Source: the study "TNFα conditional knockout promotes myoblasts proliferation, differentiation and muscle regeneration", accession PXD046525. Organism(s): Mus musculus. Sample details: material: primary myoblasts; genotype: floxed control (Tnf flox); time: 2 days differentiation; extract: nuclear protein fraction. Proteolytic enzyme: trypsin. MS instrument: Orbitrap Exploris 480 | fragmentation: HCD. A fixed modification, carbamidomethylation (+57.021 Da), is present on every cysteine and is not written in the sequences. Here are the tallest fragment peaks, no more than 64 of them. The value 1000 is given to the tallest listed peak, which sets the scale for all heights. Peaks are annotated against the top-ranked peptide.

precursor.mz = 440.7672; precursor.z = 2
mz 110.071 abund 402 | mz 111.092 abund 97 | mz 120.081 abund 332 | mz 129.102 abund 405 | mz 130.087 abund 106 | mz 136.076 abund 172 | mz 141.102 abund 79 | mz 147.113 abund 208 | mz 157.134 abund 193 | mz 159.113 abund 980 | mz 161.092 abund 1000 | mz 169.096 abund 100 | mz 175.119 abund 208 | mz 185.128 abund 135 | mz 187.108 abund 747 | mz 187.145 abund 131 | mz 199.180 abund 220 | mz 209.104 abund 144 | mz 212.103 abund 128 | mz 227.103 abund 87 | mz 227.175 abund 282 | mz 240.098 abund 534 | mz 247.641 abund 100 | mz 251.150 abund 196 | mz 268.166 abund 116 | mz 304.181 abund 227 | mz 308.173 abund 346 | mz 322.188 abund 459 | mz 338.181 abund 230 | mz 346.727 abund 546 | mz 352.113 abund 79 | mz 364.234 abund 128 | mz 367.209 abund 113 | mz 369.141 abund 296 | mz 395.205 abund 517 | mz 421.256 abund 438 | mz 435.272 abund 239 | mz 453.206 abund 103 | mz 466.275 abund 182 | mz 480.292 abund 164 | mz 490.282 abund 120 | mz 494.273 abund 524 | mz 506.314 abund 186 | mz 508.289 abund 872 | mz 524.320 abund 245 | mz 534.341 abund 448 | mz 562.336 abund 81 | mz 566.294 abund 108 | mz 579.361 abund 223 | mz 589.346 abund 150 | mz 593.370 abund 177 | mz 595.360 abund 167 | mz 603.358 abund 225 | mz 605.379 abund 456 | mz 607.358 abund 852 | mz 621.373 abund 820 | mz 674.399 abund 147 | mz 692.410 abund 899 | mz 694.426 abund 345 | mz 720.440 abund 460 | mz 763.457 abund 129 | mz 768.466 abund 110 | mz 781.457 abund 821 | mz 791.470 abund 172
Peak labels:
110.071,imm. H
159.113,a2
161.092,y2
169.096,b2-H2O
187.108,b2
247.641,b5++
268.166,b3-H2O
304.181,b6++
308.173,internal VAH
322.188,internal AHL
364.234,internal HLL
395.205,internal SVAH
421.256,internal VAHL
435.272,internal AHLL
466.275,a5
494.273,b5
524.320,y5
579.361,a6
589.346,b6-H2O
595.360,y6
607.358,b6
694.426,y7
720.440,b7
781.457,y8
791.470,b8
Best candidate: VSVAHLLAA
Certainty: confident
Other candidates: none
Modified residues: none
Formula: C40H69N11O11
Explained intensity: 50%
Protein match: Protein FAM98A (Fam98a, Q3TJZ6)
Residues: 263-271
Protein's organism: Mus musculus
Neutral mass: 879.520 Da
Termini: one end was not made by the enzyme